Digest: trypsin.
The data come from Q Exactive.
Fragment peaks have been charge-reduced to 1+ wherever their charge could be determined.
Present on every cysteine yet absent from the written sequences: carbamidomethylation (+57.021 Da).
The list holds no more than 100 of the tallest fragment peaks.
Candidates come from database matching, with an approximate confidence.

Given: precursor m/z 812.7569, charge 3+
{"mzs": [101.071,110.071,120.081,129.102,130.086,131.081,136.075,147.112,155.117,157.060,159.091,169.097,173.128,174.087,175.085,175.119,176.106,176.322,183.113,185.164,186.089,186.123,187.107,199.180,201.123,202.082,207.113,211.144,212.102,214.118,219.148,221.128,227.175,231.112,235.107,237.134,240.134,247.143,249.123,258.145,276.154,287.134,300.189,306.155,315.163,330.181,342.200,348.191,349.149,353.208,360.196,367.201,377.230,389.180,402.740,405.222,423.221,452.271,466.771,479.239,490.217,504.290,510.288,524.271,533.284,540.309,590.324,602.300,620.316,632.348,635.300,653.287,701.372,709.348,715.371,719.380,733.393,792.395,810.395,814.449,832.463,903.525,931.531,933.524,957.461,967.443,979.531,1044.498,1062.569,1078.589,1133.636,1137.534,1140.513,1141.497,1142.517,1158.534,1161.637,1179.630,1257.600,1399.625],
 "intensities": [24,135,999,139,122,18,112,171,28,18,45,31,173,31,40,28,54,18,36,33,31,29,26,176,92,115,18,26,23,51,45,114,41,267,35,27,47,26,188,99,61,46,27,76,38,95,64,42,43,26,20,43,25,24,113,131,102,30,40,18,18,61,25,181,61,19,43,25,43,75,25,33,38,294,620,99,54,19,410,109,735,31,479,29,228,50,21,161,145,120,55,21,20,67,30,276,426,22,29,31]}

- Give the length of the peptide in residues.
  22 residues.

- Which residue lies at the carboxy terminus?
  K, lysine.

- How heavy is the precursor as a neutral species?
  2435.249 Da, the result of (m/z minus 1.00728) times 3.

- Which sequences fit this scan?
  VPAHVQSLVFTVNSFTGQTFEK (firm, 99%)

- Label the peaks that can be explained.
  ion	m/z
imm Q	101.071
imm H	110.071
imm F	120.081
y(1)-H2O	129.102
y(1)-NH3	130.086
y(1)	147.112
internal PA	169.097
internal SL-CO	173.128
internal NS-CO	174.087
internal SL-H2O	183.113
internal VN-CO	186.123
internal SL	201.123
internal NS	202.082
internal SF-CO	207.113
internal VN	214.118
internal VF-CO	219.148
internal FT-CO	221.128
internal FT-H2O	231.112
internal SF	235.107
internal HV	237.134
internal VF	247.143
internal FT	249.123
y(2)-H2O	258.145
y(2)	276.154
internal TGQ	287.134
internal SLV	300.189
internal PAH	306.155
internal VQS	315.163
internal VFT-H2O	330.181
internal VFT	348.191
internal NSF	349.149
b(7)²⁺	360.196
a(4)	377.230
b(4)	405.222
y(3)	423.221
y(8)²⁺	479.239
b(5)	504.290
y(4)	524.271
internal PAHVQ	533.284
b(11)²⁺	590.324
internal PAHVQS	620.316
b(6)	632.348
y(5)-NH3	635.300
b(7)-H2O	701.372
y(6)	709.348
b(7)	719.380
y(7)-H2O	792.395
y(7)	810.395
b(8)-H2O	814.449
b(8)	832.463
b(9)	931.531
y(8)	957.461
y(9)	1044.498
b(10)	1078.589
y(10)-H2O	1140.513
y(10)-NH3	1141.497
y(10)	1158.534
b(11)-H2O	1161.637
y(11)	1257.600

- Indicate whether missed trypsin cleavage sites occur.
  Missed sites: 0.

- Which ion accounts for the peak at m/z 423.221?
  You are looking at y(3) at m/z 423.221, which corresponds to the last 3 residues (FEK), charge 1+.

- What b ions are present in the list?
  b4, b5, b6, b7, b8, b9, b10 and b11.

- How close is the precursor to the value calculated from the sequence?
  The calculated value is m/z 812.7568, and the resulting error is +0.1 ppm.